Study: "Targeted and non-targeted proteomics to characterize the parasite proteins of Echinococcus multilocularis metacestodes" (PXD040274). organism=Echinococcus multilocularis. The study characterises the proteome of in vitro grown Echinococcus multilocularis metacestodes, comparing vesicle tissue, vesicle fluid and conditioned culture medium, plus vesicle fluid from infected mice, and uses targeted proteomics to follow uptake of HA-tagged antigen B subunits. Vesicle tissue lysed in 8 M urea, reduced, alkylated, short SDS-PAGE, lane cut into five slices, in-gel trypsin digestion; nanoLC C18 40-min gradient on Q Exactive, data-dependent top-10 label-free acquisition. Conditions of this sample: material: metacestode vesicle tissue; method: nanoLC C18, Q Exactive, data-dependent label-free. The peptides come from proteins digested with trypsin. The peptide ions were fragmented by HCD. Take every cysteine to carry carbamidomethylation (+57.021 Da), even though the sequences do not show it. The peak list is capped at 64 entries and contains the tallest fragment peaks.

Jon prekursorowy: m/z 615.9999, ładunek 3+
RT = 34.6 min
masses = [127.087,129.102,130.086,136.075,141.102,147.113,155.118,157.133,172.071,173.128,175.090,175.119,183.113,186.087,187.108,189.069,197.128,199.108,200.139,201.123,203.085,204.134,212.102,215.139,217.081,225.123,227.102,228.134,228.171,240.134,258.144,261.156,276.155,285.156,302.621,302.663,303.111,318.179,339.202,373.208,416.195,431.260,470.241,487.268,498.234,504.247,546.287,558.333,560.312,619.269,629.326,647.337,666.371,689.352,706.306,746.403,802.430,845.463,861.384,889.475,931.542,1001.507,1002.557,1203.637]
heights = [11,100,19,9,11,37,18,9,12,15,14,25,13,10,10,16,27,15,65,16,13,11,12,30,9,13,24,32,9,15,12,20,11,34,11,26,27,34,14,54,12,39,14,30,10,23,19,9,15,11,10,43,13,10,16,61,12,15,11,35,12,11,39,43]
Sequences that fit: {"MGNLVKPNFVVTDLGGGK": "secure"}
Elemental formula: C82H136N22O24S
Precursor mass error: -2.2 ppm
Bonds covered: 14 of 17
Protein match: FABP1 (EmuJ_000550000, A0A068Y4R3)
Observed mass: 1844.978 Da
Stretches of unproven order: M1-G2, P7-F9
Ion assignments: 129.10 is y1-H2O+, 746.40 is y8+, 1203.64 is y12+, 647.34 is y7+, 431.26 is y5+, 147.11 is y1+, 318.18 is y4+, 285.16 is int GNL, 228.13 is int LGG, 487.27 is int KPNF, 303.11 is b3+, 261.16 is y3+, 130.09 is y1-NH3+, 546.29 is y6+, 189.07 is b2+, 845.46 is y9+, 666.37 is y13++, 172.07 is int GGG, 416.20 is b4+, 204.13 is y2+, 498.23 is b5-NH3+, 187.11 is y2-NH3+, 629.33 is y7-H2O+